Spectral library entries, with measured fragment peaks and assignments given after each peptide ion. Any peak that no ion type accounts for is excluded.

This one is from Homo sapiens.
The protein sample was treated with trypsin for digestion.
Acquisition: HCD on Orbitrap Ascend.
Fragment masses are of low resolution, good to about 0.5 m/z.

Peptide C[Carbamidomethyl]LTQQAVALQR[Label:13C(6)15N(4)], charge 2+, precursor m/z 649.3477
185.06	22	y1
246.01	83	a2
274.08	38	b2
375.20	32	b3
426.26	24	y3
497.32	59	y4
503.18	22	b4
569.30	24	y10++
596.39	39	y5
603.37	21	a5
631.35	43	b5
640.32	33	precursor-H2O++
667.42	100	y6
795.56	88	y7
923.64	55	y8
1024.66	84	y9
Estimated probability: 0.99

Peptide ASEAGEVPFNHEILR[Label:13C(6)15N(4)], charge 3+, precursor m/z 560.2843
159.17	9	b2
411.18	10	y3
518.28	100	y8++
567.68	26	y9++
660.99	11	y11++
691.41	12	b13++
791.48	12	y6
938.47	14	y7
1035.57	58	y8
1036.66	11	y8 M+1
Estimated probability: 0.99

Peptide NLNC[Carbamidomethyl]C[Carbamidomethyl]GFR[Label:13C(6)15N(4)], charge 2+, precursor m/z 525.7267
167.10	16	y1-H2O
185.10	18	y1
200.10	46	a2
228.11	21	b2
315.12	9	y2-NH3
325.27	9	b3-NH3
389.14	14	y3
549.19	19	y4
709.25	31	y5
823.35	100	y6
Estimated probability: 0.99